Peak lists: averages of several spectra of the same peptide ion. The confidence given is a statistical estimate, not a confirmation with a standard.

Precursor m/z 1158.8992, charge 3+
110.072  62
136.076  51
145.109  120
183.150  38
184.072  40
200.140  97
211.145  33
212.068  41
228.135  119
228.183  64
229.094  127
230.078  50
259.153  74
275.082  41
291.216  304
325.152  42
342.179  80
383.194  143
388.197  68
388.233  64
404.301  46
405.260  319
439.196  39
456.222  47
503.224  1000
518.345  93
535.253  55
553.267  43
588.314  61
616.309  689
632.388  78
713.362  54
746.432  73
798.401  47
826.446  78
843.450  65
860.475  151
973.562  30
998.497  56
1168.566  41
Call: [+144.1021]-NEDIPLGDSTININNINDMC[+57.0215]NINNNINK[+144.1021]
Match confidence: 0.99
Intensity explained: 89%
Order not shown by the fragments: G7-D8, S9-N21
Annotation: intact tag 145.109, int(IP-28) 183.150, int(IN-28) 200.140, int(IP) 211.145, int(IN) 228.135, int(NN) 229.094, int(ND) 230.078, b1 259.153, int(C[+57.0215]N) 275.082, y1 291.216, int(NIN) 342.179, int(PLGD) 383.194, b2 388.197, y2-17 388.233, y2 405.260, int(NINN) 456.222, b3 503.224, y3 518.345, a4 588.314, b4 616.309, y4 632.388, b5 713.362, y5 746.432, b6 826.446, y6-17 843.450, y6 860.475, y7 973.562, b8 998.497, b10-18 1168.566

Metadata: The sample analysed here came from Plasmodium falciparum. The experiment used HCD for fragmentation.